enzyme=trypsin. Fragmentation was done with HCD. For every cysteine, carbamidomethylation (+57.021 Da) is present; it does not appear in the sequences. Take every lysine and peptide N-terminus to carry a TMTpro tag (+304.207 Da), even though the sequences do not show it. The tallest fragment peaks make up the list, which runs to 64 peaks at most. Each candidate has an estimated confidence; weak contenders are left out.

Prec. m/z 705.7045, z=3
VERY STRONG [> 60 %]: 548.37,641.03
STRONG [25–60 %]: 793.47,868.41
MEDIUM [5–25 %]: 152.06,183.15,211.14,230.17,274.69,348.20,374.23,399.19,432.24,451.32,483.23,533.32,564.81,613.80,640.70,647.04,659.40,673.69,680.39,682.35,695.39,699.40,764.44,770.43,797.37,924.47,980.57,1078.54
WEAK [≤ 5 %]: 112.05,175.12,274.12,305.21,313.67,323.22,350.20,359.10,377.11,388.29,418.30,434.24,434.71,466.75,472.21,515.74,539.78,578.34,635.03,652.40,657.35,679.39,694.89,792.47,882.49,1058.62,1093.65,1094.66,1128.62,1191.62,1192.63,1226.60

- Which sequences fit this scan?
  S[Phospho]PLDAPLLCSEPK
Confidence in the match: confident, 99%

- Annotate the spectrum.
  548.37: y2 | 868.41: b5 | 770.43: b5-H3PO4 | 451.32: y1 | 274.69: y2++ | 797.37: b4 | 699.40: b4-H3PO4 | 764.44: y4 | 1078.54: b7 | 980.57: b7-H3PO4 | 924.47: y5 | 682.35: b3 | 659.40: y3-H2O | 305.21: tag ion | 1094.66: b8-H3PO4 M+1 | 359.10: internal CSE-H2O | 1093.65: b8-H3PO4 | 1192.63: b8 M+1 | 1191.62: b8 | 377.11: internal CSE | 472.21: b1

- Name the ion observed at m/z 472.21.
  Ion: b1. m/z: 472.21. Corresponds to the first residue (S), charge 1+.

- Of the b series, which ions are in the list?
  b1, b3, b4, b5, b7 and b8.

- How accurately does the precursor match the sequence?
  Theoretical m/z 705.7066; mass error -3.0 ppm.